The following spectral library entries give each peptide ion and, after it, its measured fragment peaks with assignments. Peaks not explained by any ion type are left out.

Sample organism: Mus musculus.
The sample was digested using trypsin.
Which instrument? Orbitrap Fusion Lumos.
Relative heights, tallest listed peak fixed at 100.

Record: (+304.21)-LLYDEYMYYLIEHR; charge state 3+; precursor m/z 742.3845
104.053 13 imm M
110.072 20 imm H
136.076 100 imm Y
175.119 22 y1
267.113 14 internal EH
312.182 12 y2
418.296 19 b1
531.386 37 b2
667.390 17 y5
809.484 38 b4
830.451 25 y6
938.521 53 b5
993.532 22 y7
Chance of being right: 99%

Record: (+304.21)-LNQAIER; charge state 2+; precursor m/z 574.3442
101.072 9 imm Q
158.093 11 y1-NH3
175.120 100 y1
287.136 15 y2-NH3
304.162 9 y2
305.216 16 cleaved tag
314.145 19 internal NQA
390.306 9 a1
418.301 23 b1
427.229 9 internal NQAI
488.284 15 y4
532.345 24 b2
616.348 9 y5
660.404 36 b3
703.448 7 a4
713.361 13 y6-NH3
730.388 16 y6
731.438 43 b4
Chance of being right: 99%